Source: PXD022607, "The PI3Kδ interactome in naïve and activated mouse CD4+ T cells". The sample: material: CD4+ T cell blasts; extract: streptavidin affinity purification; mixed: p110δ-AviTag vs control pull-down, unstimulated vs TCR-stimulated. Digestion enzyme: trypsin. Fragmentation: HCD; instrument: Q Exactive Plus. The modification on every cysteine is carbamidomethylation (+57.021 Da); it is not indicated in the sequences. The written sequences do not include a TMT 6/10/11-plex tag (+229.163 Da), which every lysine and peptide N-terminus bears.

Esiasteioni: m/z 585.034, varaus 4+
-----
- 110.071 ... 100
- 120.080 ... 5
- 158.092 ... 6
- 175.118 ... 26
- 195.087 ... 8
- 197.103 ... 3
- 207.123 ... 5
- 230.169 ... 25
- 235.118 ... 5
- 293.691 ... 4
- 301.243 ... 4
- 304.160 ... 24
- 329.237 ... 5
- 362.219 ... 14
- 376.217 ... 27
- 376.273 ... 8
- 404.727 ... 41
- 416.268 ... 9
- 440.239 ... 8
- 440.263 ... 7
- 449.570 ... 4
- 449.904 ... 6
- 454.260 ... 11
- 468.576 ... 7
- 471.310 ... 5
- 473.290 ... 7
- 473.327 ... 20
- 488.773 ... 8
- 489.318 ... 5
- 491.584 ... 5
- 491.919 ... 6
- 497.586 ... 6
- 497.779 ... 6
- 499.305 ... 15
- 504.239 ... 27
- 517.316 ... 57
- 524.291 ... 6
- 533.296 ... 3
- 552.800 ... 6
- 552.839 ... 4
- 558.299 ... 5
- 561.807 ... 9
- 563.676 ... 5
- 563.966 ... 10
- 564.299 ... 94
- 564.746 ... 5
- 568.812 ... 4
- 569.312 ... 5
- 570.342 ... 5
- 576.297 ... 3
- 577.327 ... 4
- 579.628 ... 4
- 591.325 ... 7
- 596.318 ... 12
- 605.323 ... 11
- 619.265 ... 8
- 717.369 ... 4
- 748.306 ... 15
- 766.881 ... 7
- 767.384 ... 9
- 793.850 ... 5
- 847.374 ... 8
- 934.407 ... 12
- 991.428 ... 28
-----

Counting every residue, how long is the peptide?
Number of residues: 21.

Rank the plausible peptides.
* VSTPHGVSAGSHGSVEDAEER | confident, 99%

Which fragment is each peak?
* 110.071 = immonium H
* 158.092 = y1-NH3
* 175.118 = y1
* 195.087 = internal HG
* 207.123 = internal PH-CO
* 230.169 = cleaved tag
* 235.118 = internal PH
* 301.243 = a1
* 304.160 = y2
* 329.237 = b1
* 376.217 = b5^2
* 404.727 = b6^2
* 416.268 = b2
* 449.570 = b12^3
* 449.904 = b12^3 M+1
* 454.260 = b7^2
* 468.576 = b13^3
* 488.773 = b8-H2O^2
* 489.318 = a3
* 497.586 = b14^3
* 497.779 = b8^2
* 499.305 = b3-H2O
* 504.239 = y4
* 517.316 = b3
* 524.291 = b9-H2O^2
* 533.296 = b9^2
* 552.800 = b10-H2O^2
* 561.807 = b10^2
* 564.746 = y10^2
* 596.318 = b11-H2O^2
* 605.323 = b11^2
* 619.265 = y5
* 748.306 = y6
* 793.850 = y16^2
* 847.374 = y7
* 934.407 = y8
* 991.428 = y9